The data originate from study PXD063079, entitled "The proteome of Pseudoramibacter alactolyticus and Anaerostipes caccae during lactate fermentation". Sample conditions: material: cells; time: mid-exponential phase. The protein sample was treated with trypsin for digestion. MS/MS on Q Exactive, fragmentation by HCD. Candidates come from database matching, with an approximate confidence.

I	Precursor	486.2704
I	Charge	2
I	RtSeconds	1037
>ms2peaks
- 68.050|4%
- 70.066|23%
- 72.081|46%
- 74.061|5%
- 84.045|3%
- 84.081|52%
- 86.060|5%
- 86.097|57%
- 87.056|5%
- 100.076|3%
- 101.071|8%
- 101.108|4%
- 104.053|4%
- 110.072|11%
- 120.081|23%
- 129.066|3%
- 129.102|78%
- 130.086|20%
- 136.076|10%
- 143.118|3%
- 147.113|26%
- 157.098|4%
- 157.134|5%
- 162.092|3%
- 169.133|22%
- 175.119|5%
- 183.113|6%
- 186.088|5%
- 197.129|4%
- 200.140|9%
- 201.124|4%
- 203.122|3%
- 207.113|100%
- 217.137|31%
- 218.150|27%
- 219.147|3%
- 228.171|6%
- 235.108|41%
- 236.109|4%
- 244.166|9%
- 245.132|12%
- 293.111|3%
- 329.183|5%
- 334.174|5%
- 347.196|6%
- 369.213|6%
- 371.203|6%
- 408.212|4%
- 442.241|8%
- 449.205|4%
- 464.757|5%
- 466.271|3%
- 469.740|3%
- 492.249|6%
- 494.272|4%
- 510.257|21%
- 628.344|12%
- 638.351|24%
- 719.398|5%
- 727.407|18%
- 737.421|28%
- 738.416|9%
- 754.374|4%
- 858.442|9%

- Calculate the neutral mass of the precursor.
  970.526 Da, from (m/z − 1.00728) × 2.

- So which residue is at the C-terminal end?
  Lysine (K).

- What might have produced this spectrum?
  IMVSVAHSK
Reliability: near certain, 99%

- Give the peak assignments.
  72.081 -> imm(V) | 84.081 -> imm(K-NH3) | 86.097 -> imm(L/I) | 101.108 -> imm(K) | 104.053 -> imm(M) | 110.072 -> imm(H) | 129.102 -> y1-H2O | 130.086 -> y1-NH3 | 147.113 -> y1 | 217.137 -> a2 | 245.132 -> b2 | 371.203 -> y3 | 442.241 -> y4 | 628.344 -> y6 | 727.407 -> y7 | 858.442 -> y8